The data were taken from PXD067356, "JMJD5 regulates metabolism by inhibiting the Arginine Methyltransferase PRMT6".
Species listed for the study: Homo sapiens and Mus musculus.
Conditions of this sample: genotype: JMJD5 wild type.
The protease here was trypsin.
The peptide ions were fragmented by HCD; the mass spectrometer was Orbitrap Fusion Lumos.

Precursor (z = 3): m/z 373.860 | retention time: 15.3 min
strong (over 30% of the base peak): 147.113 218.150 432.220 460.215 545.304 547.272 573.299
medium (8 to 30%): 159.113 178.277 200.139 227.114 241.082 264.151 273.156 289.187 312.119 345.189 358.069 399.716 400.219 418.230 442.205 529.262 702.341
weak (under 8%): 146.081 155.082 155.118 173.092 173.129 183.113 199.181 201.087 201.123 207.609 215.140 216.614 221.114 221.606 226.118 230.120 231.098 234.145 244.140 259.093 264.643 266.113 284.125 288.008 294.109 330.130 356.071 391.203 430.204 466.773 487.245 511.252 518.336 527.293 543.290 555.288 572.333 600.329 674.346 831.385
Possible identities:
* SRESLEEAAK	confident
Modified residues: none | Formula: C45H78N14O19 | Theoretical neutral mass: 1118.5568 Da | Explained intensity: 77% | Bonds covered: 7 of 9 | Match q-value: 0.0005
Ion assignments: 147.113 is y1+; 218.150 is y2+; 289.187 is y3+; 418.230 is y4+; 547.272 is y5+; 244.140 is b2+; 460.215 is b4+; 573.299 is b5+; 702.341 is b6+; 831.385 is b7+; 200.139 is y2-H2O+; 201.123 is y2-NH3+; 400.219 is y4-H2O+; 529.262 is y5-H2O+; 430.204 is y8-NH3++; 227.114 is b2-NH3+; 442.205 is b4-H2O+; 221.606 is b4-H2O++; 555.288 is b5-H2O+; 345.189 is a3+; 432.220 is a4+; 545.304 is a5+; 674.346 is a6+; 173.092 is int(EA-CO); 201.087 is int(EA); 231.098 is int(EE-CO); 241.082 is int(EE-H2O); 259.093 is int(EE); 312.119 is int(EEA-H2O); 330.130 is int(EEA)